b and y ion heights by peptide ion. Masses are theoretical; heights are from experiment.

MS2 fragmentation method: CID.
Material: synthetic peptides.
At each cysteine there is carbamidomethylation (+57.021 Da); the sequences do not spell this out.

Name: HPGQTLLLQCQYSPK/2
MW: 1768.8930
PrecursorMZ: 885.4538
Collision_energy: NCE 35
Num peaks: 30
331.1976 4 y3
420.1990 1 b4
494.2609 2 y4
512.2501 2 y8^2
521.2466 4 b5
622.3195 4 y5
634.3307 4 b6
638.8270 1 b11^2
720.3586 1 b12^2
747.4148 6 b7
763.8746 3 b13^2
768.3979 5 y13^2
782.3502 7 y6
812.4011 3 b14^2
816.9243 100 y14^2
860.4988 6 b8
910.4088 10 y7
988.5574 4 b9
1023.4928 12 y8
1136.5769 15 y9
1148.5881 1 b10
1249.6609 10 y10
1276.6467 2 b11
1350.7086 6 y11
1439.7100 3 b12
1478.7672 11 y12
1526.7421 10 b13
1535.7887 92 y13
1623.7948 2 b14
1632.8414 4 y14

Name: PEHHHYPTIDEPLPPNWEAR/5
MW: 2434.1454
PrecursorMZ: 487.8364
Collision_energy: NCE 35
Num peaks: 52
167.7450 1 b4^3
175.1190 3 y1
188.1030 1 y3^2
213.4313 3 b5^3
227.1026 7 b2
246.1561 25 y2
251.1139 1 b4^2
281.1426 11 y4^2
300.1367 2 b7^3
333.8192 3 b8^3
338.1641 2 y5^2
364.1616 1 b3
371.5139 3 b9^3
375.1987 19 y3
386.6905 4 y6^2
401.1750 7 b6^2
409.8562 38 b10^3
435.2169 72 y7^2
491.7589 2 y8^2
500.2252 11 b8^2
501.2205 3 b4
522.9160 38 b13^3
540.2853 100 y9^2
555.2670 10 b14^3
556.7672 26 b9^2
561.2780 19 y4
587.6179 5 b15^3
604.8066 6 y10^2
614.2807 37 b10^2
638.2794 4 b5
645.6514 6 y16^3
662.3200 7 y11^2
675.3209 7 y5
678.8020 76 b11^2
687.6586 3 b17^3
691.3376 1 y17^3
718.8621 4 y12^2
727.3284 19 b12^2
730.6729 2 b18^3
737.0240 1 y18^3
754.3519 1 b19^3
772.3737 3 y6
783.8704 9 b13^2
801.3427 1 b6
832.3968 2 b14^2
869.4265 5 y7
880.9232 1 b15^2
898.3954 1 b7
937.9446 1 b16^2
999.4431 1 b8
1036.5028 1 y17^2
1227.5542 1 b10

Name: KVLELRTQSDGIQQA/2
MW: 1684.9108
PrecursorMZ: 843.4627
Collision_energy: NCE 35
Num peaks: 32
341.2547 2 b3
346.1721 6 y3
459.2562 3 y4
470.2973 7 b4
516.2776 12 y5
528.3140 3 b9^2
552.2756 3 y10^2
583.3813 10 b5
585.8275 4 b10^2
608.8177 3 y11^2
614.3383 4 b11^2
631.3046 11 y6
670.8802 10 b12^2
673.3389 3 y12^2
718.3366 19 y7
729.8810 6 y13^2
734.9095 61 b13^2
739.4825 21 b6
779.4152 14 y14^2
798.9388 76 b14^2
947.4429 7 y9
968.5887 27 b8
1055.6207 23 b9
1103.5439 13 y10
1170.6477 100 b10
1216.6281 17 y11
1227.6692 8 b11
1340.7533 29 b12
1345.6707 8 y12
1458.7546 14 y13
1468.8118 15 b13
1557.8231 8 y14

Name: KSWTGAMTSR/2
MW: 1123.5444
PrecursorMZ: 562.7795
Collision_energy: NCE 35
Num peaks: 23
175.1190 3 y1
216.1343 6 b2
262.1510 3 y2
283.1418 1 y5^2
316.1635 1 b6^2
362.1763 1 y7^2
363.1987 6 y3
381.6838 1 b7^2
402.2136 4 b3
432.2076 2 b8^2
455.2160 3 y8^2
494.2391 10 y4
498.7320 7 y9^2
503.2613 8 b4
565.2762 1 y5
622.2977 43 y6
631.3198 4 b6
723.3454 39 y7
762.3604 4 b7
863.4080 4 b8
909.4247 48 y8
950.4400 5 b9
996.4567 100 y9

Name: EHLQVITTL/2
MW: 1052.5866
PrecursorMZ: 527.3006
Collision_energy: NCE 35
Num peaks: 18
233.1496 26 y2
267.1088 1 b2
304.1635 1 b5^2
334.1973 52 y3
360.7056 1 b6^2
380.1928 2 b3
411.2294 6 b7^2
447.2813 18 y4
461.7533 20 b8^2
462.7793 1 y8^2
508.2514 7 b4
546.3497 4 y5
607.3198 25 b5
674.4083 2 y6
720.4039 100 b6
787.4924 1 y7
821.4516 33 b7
922.4993 14 b8

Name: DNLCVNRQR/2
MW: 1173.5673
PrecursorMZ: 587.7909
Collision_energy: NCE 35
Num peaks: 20
175.1190 3 y1
230.0771 3 b2
287.1644 1 y4^2
303.1775 3 y2
336.6986 1 y5^2
343.1612 2 b3
436.7058 1 b7^2
459.2786 5 y3
473.2560 5 y7^2
500.7351 4 b8^2
503.1919 4 b4
530.2775 100 y8^2
573.3216 6 y4
602.2603 1 b5
672.3900 2 y5
716.3032 1 b6
832.4207 1 y6
872.4043 2 b7
945.5047 1 y7
1000.4629 4 b8

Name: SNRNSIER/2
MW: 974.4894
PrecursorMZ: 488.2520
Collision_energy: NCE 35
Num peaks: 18
175.1190 44 y1
202.0822 4 b2
280.1328 1 b5^2
304.1616 9 y2
309.6639 1 y5^2
336.6748 1 b6^2
358.1833 20 b3
387.7145 10 y6^2
401.1961 1 b7^2
417.2456 9 y3
444.7359 16 y7^2
504.2776 16 y4
559.2583 7 b5
618.3206 37 y5
672.3423 30 b6
774.4217 5 y6
801.3849 100 b7
888.4646 1 y7